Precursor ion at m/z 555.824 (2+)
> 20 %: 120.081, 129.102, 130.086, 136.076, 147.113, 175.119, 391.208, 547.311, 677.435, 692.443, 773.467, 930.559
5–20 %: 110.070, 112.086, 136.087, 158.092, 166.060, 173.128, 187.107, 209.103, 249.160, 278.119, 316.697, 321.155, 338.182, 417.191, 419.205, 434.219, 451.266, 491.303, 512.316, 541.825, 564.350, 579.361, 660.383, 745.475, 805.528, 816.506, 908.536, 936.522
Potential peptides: {"YNRLLLYR": "near certain, 99%"}
PTMs: none
Monoisotopic mass: 1109.6346 Da
Share of listed intensity explained: 54%
Measured neutral mass: 1109.633 Da
What each peak is:
y1+ 175.119
Imm-Y 136.076
b6+ 773.467
y5+ 677.435
y7-NH3+ 930.559
parent-NH3++ 547.311
a6+ 745.475
y4+ 564.350
Imm-R-NH3 112.086
b5+ 660.383
a7+ 908.536
y2-NH3+ 321.155
y2+ 338.182
y1-NH3+ 158.092
y3+ 451.266
b3+ 434.219
y6-NH3+ 816.506
b7+ 936.522
b3-NH3+ 417.191

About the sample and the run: The data were collected using HCD fragmentation. Source: synthetic peptides.